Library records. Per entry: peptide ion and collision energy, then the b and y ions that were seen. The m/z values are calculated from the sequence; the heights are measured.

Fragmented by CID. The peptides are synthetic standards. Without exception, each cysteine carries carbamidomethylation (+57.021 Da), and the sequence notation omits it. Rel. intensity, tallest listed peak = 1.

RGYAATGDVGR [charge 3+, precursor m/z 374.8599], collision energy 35
116.574 <0.01> y2 2+
166.108 <0.02> y3 2+
175.119 <0.04> y1
214.130 <0.01> b2
223.622 <0.06> y4 2+
224.619 <0.01> b4 2+
232.140 <0.33> y2
252.132 <0.23> y5 2+
260.137 <0.24> b5 2+
302.656 <1.00> y6 2+
310.661 <0.82> b6 2+
331.209 <0.30> y3
338.175 <0.07> y7 2+
339.172 <0.40> b7 2+
373.693 <0.01> y8 2+
377.193 <0.02> b3
396.685 <0.14> b8 2+
446.220 <0.95> b9 2+
446.236 <0.95> y4
448.230 <0.27> b4
455.225 <0.01> y9 2+
474.730 <0.03> b10 2+
503.257 <0.73> y5
519.267 <0.67> b5
604.305 <0.20> y6
620.315 <0.20> b6
675.342 <0.01> y7
677.337 <0.02> b7
792.363 <0.04> b8

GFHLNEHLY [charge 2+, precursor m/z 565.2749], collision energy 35
182.081 <0.02> y1
205.097 <0.01> b2
228.124 <0.01> b4 2+
281.137 <0.01> y4 2+
285.145 <0.01> b5 2+
295.165 <0.09> y2
338.158 <0.01> y5 2+
342.156 <0.13> b3
349.666 <0.01> b6 2+
418.196 <0.36> b7 2+
432.224 <0.04> y3
455.240 <0.07> b4
463.230 <0.60> y7 2+
474.738 <1.00> b8 2+
536.764 <0.01> y8 2+
569.283 <0.01> b5
675.310 <0.12> y5
698.326 <0.04> b6
788.394 <0.18> y6
835.385 <0.23> b7
925.453 <0.03> y7
948.469 <0.02> b8

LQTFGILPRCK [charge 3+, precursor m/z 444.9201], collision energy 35
147.113 <0.01> y1
232.126 <0.01> y3 2+
242.150 <0.12> b2
280.652 <0.01> y4 2+
307.143 <0.01> y2
337.194 <0.01> y5 2+
343.198 <0.01> b3
393.736 <0.01> y6 2+
422.247 <0.03> y7 2+
463.245 <0.01> y3
490.266 <0.01> b4
495.781 <0.08> y8 2+
546.305 <1.00> y9 2+
560.297 <0.02> y4
593.824 <0.01> b10 2+
610.334 <0.05> y10 2+
660.372 <0.01> b6
673.381 <0.01> y5
773.456 <0.01> b7
786.465 <0.01> y6
843.487 <0.01> y7
990.555 <0.01> y8

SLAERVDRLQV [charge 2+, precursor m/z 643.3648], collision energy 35
201.123 <0.09> b2
246.145 <0.02> y2
272.160 <0.04> b3
279.156 <0.01> b5 2+
328.690 <0.01> b6 2+
359.229 <0.01> y3
365.216 <0.01> y6 2+
386.203 <0.01> b7 2+
401.203 <0.02> b4
443.267 <0.57> y7 2+
464.254 <0.43> b8 2+
507.788 <0.04> y8 2+
515.330 <0.89> y4
520.796 <0.19> b9 2+
543.307 <0.08> y9 2+
557.304 <0.14> b5
584.825 <0.29> b10 2+
599.849 <0.03> y10 2+
630.357 <0.17> y5
656.373 <0.05> b6
729.425 <0.24> y6
771.400 <1.00> b7
885.526 <0.06> y7
927.501 <0.02> b8
1014.569 <0.01> y8
1040.585 <0.01> b9
1085.606 <0.01> y9
1168.643 <0.01> b10
1198.690 <0.01> y10

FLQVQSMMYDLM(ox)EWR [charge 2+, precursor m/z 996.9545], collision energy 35
361.198 <0.11> y2
389.218 <0.18> b3
488.287 <0.18> b4
490.241 <0.27> y3
580.249 <0.01> y8 2+
616.345 <0.14> b5
637.276 <0.41> y4
689.285 <0.04> y10 2+
703.377 <0.12> b6
750.360 <0.30> y5
753.315 <0.03> y11 2+
802.849 <0.03> y12 2+
834.418 <0.16> b7
865.387 <0.92> y6
866.878 <0.49> y13 2+
923.420 <0.05> y14 2+
965.458 <0.52> b8
1028.451 <0.93> y7
1128.522 <0.33> b9
1159.491 <0.81> y8
1243.549 <0.21> b10
1290.532 <0.55> y9
1356.633 <0.19> b11
1377.564 <1.00> y10
1503.668 <0.18> b12
1505.622 <0.54> y11
1604.691 <0.34> y12
1632.711 <0.14> b13
1732.749 <0.02> y13
1818.790 <0.14> b14

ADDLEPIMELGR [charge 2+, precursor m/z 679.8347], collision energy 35
232.140 <0.02> y2
302.098 <0.06> b3
345.224 <0.03> y3
408.226 <0.01> y7 2+
415.182 <0.05> b4
474.267 <0.06> y4
529.289 <0.01> y9 2+
544.225 <0.37> b5
586.803 <0.02> y10 2+
605.308 <0.06> y5
641.278 <0.01> b6
644.316 <0.04> y11 2+
718.392 <0.02> y6
754.362 <0.03> b7
815.444 <1.00> y7
885.402 <0.05> b8
944.487 <0.18> y8
1014.445 <0.03> b9
1057.571 <0.02> y9
1127.529 <0.03> b10
1172.598 <0.01> y10
1184.550 <0.01> b11
1287.625 <0.01> y11

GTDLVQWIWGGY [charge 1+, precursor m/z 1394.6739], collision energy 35
387.187 <0.01> b4
482.203 <0.09> y4
486.256 <0.04> b5
595.287 <0.05> y5
614.314 <0.05> b6
781.367 <0.26> y6
800.394 <0.35> b7
909.425 <0.24> y7
913.478 <1.00> b8
1008.494 <0.05> y8
1099.557 <0.97> b9
1121.578 <0.05> y9
1156.579 <0.53> b10
1213.600 <0.55> b11
1236.605 <0.01> y10
1337.652 <0.01> y11

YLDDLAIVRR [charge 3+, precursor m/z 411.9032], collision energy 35
175.119 <0.01> y1
215.648 <0.01> y3 2+
272.190 <0.01> y4 2+
277.155 <0.07> b2
307.708 <0.01> y5 2+
331.220 <0.01> y2
364.250 <0.06> y6 2+
392.182 <0.01> b3
421.764 <0.04> y7 2+
430.288 <0.01> y3
479.277 <1.00> y8 2+
507.209 <0.01> b4
530.295 <0.01> b9 2+
535.819 <0.13> y9 2+
543.373 <0.01> y4
614.410 <0.01> y5
620.293 <0.01> b5
691.330 <0.01> b6
804.414 <0.01> b7

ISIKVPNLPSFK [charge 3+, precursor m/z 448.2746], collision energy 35
147.113 <0.01> y1
191.110 <0.01> y3 2+
201.123 <0.08> b2
221.655 <0.01> b4 2+
239.637 <0.07> y4 2+
271.189 <0.01> b5 2+
294.181 <0.01> y2
296.179 <0.02> y5 2+
314.207 <0.01> b3
319.715 <0.01> b6 2+
353.200 <0.01> y6 2+
376.737 <0.05> b7 2+
381.213 <0.02> y3
401.727 <0.03> y7 2+
433.279 <0.10> b8 2+
442.302 <0.02> b4
451.261 <0.01> y8 2+
478.266 <0.24> y4
481.805 <0.01> b9 2+
515.308 <0.07> y9 2+
525.321 <0.01> b10 2+
541.371 <0.02> b5
571.850 <0.47> y10 2+
591.350 <0.02> y5
598.856 <0.01> b11 2+
615.366 <1.00> y11 2+
638.424 <0.01> b6
705.393 <0.01> y6
752.466 <0.08> b7
802.446 <0.04> y7
865.551 <0.02> b8
901.514 <0.02> y8
1029.609 <0.01> y9
1049.635 <0.01> b10

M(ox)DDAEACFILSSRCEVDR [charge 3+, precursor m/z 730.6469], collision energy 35
263.070 <0.08> b2
290.146 <0.01> y2
378.097 <0.11> b3
389.214 <0.03> y3
417.698 <0.01> y6 2+
449.134 <0.07> b4
461.214 <0.04> y7 2+
504.730 <0.11> y8 2+
518.257 <0.02> y4
561.272 <0.15> y9 2+
578.176 <0.05> b5
617.814 <0.10> y10 2+
649.213 <0.07> b6
678.288 <0.06> y5
691.348 <0.23> y11 2+
756.827 <0.04> b13 2+
771.364 <0.45> y12 2+
806.882 <1.00> y13 2+
809.244 <0.04> b7
834.389 <0.02> y6
836.842 <0.02> b14 2+
871.403 <0.99> y14 2+
901.363 <0.02> b15 2+
921.421 <0.03> y7
950.897 <0.03> b16 2+
956.312 <0.07> b8
964.435 <0.72> y16 2+
1008.453 <0.06> y8
1021.949 <0.17> y17 2+
1069.396 <0.02> b9
1182.481 <0.01> b10
1234.621 <0.01> y10
1269.513 <0.01> b11
1381.689 <0.01> y11

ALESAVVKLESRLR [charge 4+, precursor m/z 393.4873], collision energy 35
175.119 <0.01> y1
185.128 <0.06> b2
258.492 <0.01> y6 3+
266.172 <0.03> y4 2+
288.203 <0.01> y2
301.191 <0.01> y7 3+
314.171 <0.01> b3
330.693 <0.01> y5 2+
334.214 <0.01> y8 3+
367.236 <0.01> y9 3+
387.235 <0.01> y6 2+
399.740 <0.01> b8 2+
401.203 <0.01> b4
419.926 <0.08> y11 3+
444.304 <0.01> y3
451.283 <0.02> y7 2+
456.282 <0.01> b9 2+
462.940 <1.00> y12 3+
466.277 <0.01> b13 3+
472.240 <0.01> b5
500.635 <0.11> y13 3+
500.817 <0.11> y8 2+
520.803 <0.01> b10 2+
550.351 <0.01> y9 2+
571.309 <0.01> b6
585.870 <0.01> y10 2+
629.385 <0.01> y11 2+
642.370 <0.01> b12 2+
670.377 <0.01> b7
693.907 <0.01> y12 2+
798.472 <0.01> b8
911.556 <0.01> b9